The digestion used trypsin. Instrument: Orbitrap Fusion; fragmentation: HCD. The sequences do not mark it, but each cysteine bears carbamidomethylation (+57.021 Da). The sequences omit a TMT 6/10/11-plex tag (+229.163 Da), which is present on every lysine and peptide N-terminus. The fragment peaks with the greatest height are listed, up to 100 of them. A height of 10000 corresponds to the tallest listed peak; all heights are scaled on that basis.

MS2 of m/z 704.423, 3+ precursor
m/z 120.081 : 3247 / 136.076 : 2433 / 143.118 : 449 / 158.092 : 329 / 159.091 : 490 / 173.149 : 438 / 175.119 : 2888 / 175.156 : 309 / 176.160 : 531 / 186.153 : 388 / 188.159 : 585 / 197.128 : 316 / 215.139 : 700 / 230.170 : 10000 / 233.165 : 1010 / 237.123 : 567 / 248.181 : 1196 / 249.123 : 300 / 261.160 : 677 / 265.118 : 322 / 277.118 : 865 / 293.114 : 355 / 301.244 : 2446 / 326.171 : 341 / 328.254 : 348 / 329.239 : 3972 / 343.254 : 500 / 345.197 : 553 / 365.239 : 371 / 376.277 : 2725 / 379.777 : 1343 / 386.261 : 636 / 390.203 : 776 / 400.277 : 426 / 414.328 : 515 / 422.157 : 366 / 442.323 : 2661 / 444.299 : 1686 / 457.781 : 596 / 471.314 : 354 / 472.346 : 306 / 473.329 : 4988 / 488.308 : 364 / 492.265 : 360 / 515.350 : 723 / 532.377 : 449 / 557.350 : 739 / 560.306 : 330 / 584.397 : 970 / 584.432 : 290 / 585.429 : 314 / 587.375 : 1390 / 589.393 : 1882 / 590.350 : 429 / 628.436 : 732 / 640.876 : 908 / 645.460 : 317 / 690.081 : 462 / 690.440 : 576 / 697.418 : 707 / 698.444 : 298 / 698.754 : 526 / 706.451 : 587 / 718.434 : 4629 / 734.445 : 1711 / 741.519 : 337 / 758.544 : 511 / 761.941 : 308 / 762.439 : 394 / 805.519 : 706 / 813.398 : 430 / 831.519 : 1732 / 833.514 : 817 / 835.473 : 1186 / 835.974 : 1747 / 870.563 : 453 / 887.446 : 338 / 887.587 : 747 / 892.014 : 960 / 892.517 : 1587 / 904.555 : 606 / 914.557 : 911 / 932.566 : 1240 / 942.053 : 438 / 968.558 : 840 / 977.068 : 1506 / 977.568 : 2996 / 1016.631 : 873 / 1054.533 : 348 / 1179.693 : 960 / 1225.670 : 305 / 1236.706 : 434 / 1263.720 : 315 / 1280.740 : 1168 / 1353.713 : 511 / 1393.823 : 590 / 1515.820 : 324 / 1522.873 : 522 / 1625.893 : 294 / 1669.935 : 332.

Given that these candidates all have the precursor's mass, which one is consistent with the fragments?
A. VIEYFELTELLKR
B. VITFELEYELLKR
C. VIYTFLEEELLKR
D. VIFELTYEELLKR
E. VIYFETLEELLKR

Option D: VIFELTYEELLKR.

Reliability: 99%
Explained peaks: whole tag 230.170, b4 718.434, b1 329.239, imm(F) 120.081, y1 175.119, b2 442.323, a1 301.244, imm(Y) 136.076, b3 589.393, y11^2+ 13C 835.974, b5 831.519, y5^2+ 444.299, y12^2+ 13C 892.517, y4^2+ 379.777, b6 932.566, y11^2+ 835.473, y8 1280.740, IF-28 internal 233.165, y12^2+ 892.014, y7 1179.693, b6-18 914.557, y8^2+ 640.876, y6 1016.631, FE internal 277.118, IFE internal 390.203, y5 887.587, y3-17 628.436, y2-17 515.350, y9^2+ 697.418, LT internal 215.139, IF internal 261.160, y9 1393.823, a4 690.440, TY-28 internal 237.123, p-17^3+ 698.754, y10 1522.873, a2 414.328, b9 1353.713, y4 758.544, y5-17 870.563, y2 532.377, y7^2+ 590.350, y10^2+ 13C 762.439, YEE internal 422.157, YE internal 293.114, y4-17 741.519, y11 1669.935, y1-17 158.092, TY internal 265.118, y3 645.460, LT-18 internal 197.128, y8-17 1263.720, y10^2+ 761.941, FE-28 internal 249.123, LLK internal 584.432